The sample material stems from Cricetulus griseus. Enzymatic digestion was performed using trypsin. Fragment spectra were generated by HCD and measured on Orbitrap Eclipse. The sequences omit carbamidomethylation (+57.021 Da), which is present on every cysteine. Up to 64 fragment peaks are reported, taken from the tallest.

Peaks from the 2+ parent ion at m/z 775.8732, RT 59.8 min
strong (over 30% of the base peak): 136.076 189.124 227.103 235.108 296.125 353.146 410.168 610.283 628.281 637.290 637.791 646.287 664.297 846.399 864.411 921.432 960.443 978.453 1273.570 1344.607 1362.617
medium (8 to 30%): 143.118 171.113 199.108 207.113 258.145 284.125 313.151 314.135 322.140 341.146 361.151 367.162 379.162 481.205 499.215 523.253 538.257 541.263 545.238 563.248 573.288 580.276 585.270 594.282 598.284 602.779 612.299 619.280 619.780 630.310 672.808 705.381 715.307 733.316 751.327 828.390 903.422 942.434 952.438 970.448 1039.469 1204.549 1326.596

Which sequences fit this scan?
YASGPSTSLGGPESAVA
Posterior probability: 0.99
Other possibilities: none in contention

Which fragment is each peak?
296.125 int PES-H2O, 978.453 b11, 189.124 y2, 227.103 int PE, 646.287 b7-H2O, 664.297 b7, 136.076 Y immonium, 235.108 b2, 960.443 b11-H2O, 864.411 b9, 1273.570 b14-H2O, 1362.617 b15, 921.432 b10, 846.399 b9-H2O, 1344.607 b15-H2O, 207.113 a2, 341.146 int GGPE, 284.125 int GPE, 1204.549 b13, 903.422 b10-H2O, 322.140 b3, 733.316 b8-H2O, 314.135 int PES, 563.248 b6, 751.327 b8, 545.238 b6-H2O, 171.113 y2-H2O, 199.108 int PE-CO, 379.162 b4, 258.145 int SLG, 630.310 y7, 361.151 b4-H2O, 313.151 int ASGP, 573.288 y6, 612.299 y7-H2O